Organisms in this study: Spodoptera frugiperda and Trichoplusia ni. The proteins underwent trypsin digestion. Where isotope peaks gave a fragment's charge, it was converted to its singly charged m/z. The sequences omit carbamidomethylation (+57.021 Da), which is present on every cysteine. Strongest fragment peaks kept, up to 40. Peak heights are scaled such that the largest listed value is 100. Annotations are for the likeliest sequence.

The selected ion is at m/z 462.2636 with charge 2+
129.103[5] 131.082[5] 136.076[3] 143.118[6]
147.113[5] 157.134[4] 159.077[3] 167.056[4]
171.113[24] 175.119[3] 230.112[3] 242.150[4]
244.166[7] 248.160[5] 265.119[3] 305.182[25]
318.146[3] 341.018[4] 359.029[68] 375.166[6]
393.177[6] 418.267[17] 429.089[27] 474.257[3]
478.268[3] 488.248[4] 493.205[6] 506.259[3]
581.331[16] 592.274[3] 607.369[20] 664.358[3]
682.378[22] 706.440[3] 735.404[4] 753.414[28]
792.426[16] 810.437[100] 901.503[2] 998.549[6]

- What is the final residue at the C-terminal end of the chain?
  Lysine, written K.

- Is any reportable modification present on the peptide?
  Modifications to report: none.

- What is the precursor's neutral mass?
  The neutral mass is 922.513 Da, from (m/z − 1.00728) × 2.

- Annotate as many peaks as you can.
  147.113 = y(1) +K | 248.160 = y(2) +T | 305.182 = y(3) +G | 418.267 = y(4) +I | 581.331 = y(5) +Y | 682.378 = y(6) +T | 753.414 = y(7) +A | 810.437 = y(8) +G | 171.113 = b(2) +LG | 242.150 = b(3) +A | 506.259 = b(5) +TY | 129.103 = y(1)-18 | 735.404 = y(7)-18 | 792.426 = y(8)-18 | 488.248 = b(5)-18 | 143.118 = a(2) | 478.268 = a(5) | 131.082 = int(GT-28) | 159.077 = int(GT) | 230.112 = int(GAT) | 265.119 = int(TY) | 393.177 = int(GATY) | 136.076 = imm. Y

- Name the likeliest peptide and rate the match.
  1) LGATYIGTK: almost certain, 99%